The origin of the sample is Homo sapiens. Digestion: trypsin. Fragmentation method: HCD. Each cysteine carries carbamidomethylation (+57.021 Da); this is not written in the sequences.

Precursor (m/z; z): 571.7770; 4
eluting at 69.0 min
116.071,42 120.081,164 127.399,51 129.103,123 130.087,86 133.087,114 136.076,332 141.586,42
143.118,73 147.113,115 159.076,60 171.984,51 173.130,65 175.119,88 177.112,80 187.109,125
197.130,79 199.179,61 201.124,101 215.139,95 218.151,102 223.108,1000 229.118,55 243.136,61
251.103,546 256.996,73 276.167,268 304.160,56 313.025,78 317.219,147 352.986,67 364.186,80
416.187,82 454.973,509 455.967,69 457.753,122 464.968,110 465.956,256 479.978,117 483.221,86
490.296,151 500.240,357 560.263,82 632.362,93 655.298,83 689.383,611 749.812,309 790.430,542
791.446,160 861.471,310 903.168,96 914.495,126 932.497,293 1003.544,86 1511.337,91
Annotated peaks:
| m/z | ion |
|---|---|
| 129.103 | y1-H2O |
| 130.087 | y1-NH3 |
| 136.076 | imm(Y) |
| 147.113 | y1 |
| 159.076 | GT internal |
| 173.130 | SI-CO internal |
| 187.109 | VS internal |
| 201.124 | SI internal |
| 223.108 | a2 |
| 229.118 | LD internal |
| 251.103 | b2 |
| 317.219 | y3 |
| 364.186 | b3 |
| 457.753 | y10-H2O^2+ |
| 632.362 | y6 |
| 689.383 | y7 |
| 790.430 | y8 |
| 861.471 | y9 |
| 914.495 | y10-H2O |
| 932.497 | y10 |
| 1003.544 | y11 |
Proposed peptides: {"SYLDVSEEGTEAAAATGDSIAVK": "90%"}
Chemical formula: C96H154N24O40
Theoretical neutral mass: 2283.0754 Da
Backbone bonds with an ion: 10 of 22
Protein match: Serpin B11 (SERPINB11, Q96P15)
Species: Homo sapiens
Observed mass: 2283.079 Da
Order taken from the database: S1-Y2, D4-A12, D18-I20, A21-V22